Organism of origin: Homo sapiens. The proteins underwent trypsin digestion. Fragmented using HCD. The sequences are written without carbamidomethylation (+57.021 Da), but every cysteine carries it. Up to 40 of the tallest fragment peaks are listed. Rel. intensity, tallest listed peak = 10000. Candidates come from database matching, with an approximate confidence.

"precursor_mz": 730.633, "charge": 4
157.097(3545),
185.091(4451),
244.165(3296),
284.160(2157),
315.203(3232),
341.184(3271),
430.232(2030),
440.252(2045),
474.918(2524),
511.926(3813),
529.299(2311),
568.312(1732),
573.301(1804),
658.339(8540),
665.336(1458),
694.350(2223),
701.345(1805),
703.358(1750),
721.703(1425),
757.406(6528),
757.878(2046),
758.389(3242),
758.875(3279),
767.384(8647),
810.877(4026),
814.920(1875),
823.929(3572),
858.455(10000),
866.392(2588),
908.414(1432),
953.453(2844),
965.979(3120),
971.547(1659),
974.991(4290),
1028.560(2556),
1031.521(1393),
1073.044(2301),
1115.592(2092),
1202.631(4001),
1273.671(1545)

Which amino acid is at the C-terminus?
Lysine, K.

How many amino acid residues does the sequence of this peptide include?
The peptide is 27 residues long.

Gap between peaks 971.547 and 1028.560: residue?
A residue mass of 57.021, that of glycine (G), matches the observed gap of 57.013.

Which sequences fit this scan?
[Acetyl]-KNHEEEVKGLQAQIASSGLTVEVDAPK
Certainty: confident, 99%
Close rivals: -

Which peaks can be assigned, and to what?
y_8+ (858.455) | b_13++ (767.384) | y_6+ (658.339) | y_7+ (757.406) | b_18++ (974.991) | y_12+ (1202.631) | b_13+++ (511.926) | b_14++ (823.929) | y_2+ (244.165) | b_13-NH3++ (758.875) | b_13-H2O++ (758.389) | y_3+ (315.203) | b_18-H2O++ (965.979) | y_10+ (1028.560) | y_5+ (529.299) | b_20-H2O++ (1073.044) | b_12-H2O++ (694.350) | y_11+ (1115.592) | y_4+ (430.232) | b_14-H2O++ (814.920) | b_15+++ (573.301) | b_12++ (703.358) | y_9+ (971.547) | y_13+ (1273.671) | b_7+ (908.414) | b_20+++ (721.703) | b_19++ (1031.521)